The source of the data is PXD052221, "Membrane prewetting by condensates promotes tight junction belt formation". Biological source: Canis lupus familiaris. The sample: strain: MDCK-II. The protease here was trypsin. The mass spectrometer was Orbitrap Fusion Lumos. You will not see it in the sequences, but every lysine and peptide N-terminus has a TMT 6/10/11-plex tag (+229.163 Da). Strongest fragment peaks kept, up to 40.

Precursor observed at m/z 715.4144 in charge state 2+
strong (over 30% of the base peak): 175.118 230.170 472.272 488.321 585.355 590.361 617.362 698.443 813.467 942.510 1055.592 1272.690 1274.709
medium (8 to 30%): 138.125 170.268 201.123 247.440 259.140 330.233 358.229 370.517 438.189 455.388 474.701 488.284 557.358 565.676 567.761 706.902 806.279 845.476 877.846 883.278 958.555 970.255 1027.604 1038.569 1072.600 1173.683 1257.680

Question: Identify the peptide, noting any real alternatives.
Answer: QNLLDELVTR - confident, 99%

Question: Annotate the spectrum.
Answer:
- y1, 175.118
- y4, 488.321
- y5, 617.362
- y7, 845.476
- y8, 958.555
- y9, 1072.600
- b1, 358.229
- b2, 472.272
- b3, 585.355
- b4, 698.443
- b5, 813.467
- b6, 942.510
- b7, 1055.592
- y2-NH3, 259.140
- b7-NH3, 1038.569
- a1, 330.233
- a3, 557.358
- a7, 1027.604
- prec-NH3^2, 706.902
- internal VT, 201.123
- whole tag, 230.170